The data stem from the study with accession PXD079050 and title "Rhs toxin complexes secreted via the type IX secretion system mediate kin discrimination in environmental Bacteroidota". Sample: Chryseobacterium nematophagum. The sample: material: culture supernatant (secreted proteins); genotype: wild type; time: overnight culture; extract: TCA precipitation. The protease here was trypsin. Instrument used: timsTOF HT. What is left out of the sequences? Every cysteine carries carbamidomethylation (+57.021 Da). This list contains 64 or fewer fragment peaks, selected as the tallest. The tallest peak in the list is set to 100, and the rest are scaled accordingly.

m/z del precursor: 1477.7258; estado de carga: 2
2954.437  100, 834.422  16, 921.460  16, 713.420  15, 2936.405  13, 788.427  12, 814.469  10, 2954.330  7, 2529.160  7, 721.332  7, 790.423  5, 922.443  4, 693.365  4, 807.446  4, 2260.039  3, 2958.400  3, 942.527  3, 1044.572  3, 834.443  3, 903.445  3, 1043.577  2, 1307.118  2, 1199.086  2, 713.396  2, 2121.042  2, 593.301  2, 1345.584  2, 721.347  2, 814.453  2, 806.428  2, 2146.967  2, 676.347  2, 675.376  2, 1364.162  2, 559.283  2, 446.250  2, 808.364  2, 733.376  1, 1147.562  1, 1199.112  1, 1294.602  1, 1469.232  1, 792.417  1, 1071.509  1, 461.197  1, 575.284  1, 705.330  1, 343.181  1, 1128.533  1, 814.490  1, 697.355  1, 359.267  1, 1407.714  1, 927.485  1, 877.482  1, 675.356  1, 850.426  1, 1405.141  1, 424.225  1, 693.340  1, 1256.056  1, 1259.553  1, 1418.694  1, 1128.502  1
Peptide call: DILTDYLSPEFIQ(+0.98)DMQ(+0.98)TQTPEQIVK, 0.60; alternatively DILTDYLSPEFIQDMQ(+0.98)TQTPEQIVK as its M+1 isotope, 0.35
The extra dalton could be deamidation or an isotope peak.
Protein: MACPF domain-containing protein (D1632_02700, A0A3M7LDU7); Position in protein: 169-193; Species: Chryseobacterium nematophagum
Matched peaks (best match):
m/z 359.267: y3
m/z 713.420: y6
m/z 721.347: b6
m/z 806.428: a7
m/z 814.469: y7
m/z 834.422: b7
m/z 903.445: b8-H2O
m/z 921.460: b8
m/z 942.527: y8
m/z 1043.577: y9
m/z 1044.572: y9 isotope
m/z 1147.562: b10
m/z 1199.086: y20 2+
m/z 1294.602: b11
m/z 1307.118: y22 2+
m/z 1407.714: b12
m/z 1418.694: y12
m/z 2121.042: y18
m/z 2954.437: parent